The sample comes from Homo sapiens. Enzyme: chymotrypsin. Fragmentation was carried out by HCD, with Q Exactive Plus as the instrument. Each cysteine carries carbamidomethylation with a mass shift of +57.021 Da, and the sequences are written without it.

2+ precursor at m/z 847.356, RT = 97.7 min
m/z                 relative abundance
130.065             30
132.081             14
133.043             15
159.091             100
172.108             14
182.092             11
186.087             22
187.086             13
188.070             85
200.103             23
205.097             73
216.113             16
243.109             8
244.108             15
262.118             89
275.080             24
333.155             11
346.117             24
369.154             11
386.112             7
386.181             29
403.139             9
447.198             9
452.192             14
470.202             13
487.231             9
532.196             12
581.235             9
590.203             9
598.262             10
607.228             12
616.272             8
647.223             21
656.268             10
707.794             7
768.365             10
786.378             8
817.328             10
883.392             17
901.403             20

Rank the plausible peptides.
#1 QAWTEGLDWCNAGW - 0.99

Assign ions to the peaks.
133.043	Imm-C(cam)
159.091	Imm-W
172.108	a2
182.092	b2-H2O
186.087	NA internal
187.086	y1-H2O
200.103	b2
205.097	y1
243.109	NAG internal
244.108	y2-H2O
262.118	y2
275.080	CN internal
333.155	y3
346.117	CNA internal
369.154	b3-NH3
386.181	b3
403.139	CNAG internal
447.198	y4
470.202	b4-NH3
487.231	b4
532.196	WCNA internal
590.203	y5-NH3
598.262	b5-H2O
607.228	y5
616.272	b5
656.268	b6-NH3
768.365	b7-H2O
786.378	b7
883.392	b8-H2O
901.403	b8

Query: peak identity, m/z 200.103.
That peak, m/z 200.103, is b2: the first 2 residues (QA), charge 1+.